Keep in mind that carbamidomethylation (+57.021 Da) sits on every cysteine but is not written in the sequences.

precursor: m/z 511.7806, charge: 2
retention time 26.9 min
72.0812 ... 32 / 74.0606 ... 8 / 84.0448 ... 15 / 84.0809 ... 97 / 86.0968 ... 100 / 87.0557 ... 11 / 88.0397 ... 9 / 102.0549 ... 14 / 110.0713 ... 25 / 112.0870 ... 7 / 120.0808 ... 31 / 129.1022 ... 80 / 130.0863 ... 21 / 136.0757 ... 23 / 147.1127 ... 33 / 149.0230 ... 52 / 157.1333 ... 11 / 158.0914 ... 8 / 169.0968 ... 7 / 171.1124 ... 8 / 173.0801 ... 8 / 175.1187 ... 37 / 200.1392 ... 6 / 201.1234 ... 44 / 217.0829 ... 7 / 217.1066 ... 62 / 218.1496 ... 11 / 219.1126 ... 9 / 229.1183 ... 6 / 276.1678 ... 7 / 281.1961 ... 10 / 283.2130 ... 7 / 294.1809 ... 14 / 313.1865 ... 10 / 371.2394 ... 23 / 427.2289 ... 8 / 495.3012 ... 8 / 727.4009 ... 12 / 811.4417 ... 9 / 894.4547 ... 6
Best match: KFSAEIEAK
Probability: 98%
Not ruled out: none close
Share of listed intensity explained: 52%
Bonds covered: 4 of 8
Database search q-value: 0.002
Protein: EF-hand domain-containing protein (A0A5K4FB21)
Position in protein: 312-320
Matched peaks:
m/z 86.10: imm(L/I)
m/z 84.08: imm(K-NH3)
m/z 129.10: y1-H2O
m/z 201.12: y2-NH3
m/z 147.11: y1
m/z 120.08: imm(F)
m/z 130.09: y1-NH3
m/z 84.04: imm(E-H2O)
m/z 102.05: imm(E)
m/z 218.15: y2
m/z 276.17: b2
m/z 200.14: y2-H2O
m/z 894.45: y8

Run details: This sample is of Schistosoma mansoni origin. The sample: material: male head; time: adult, 45 days after mouse infection; sex: male. Digestion: trypsin.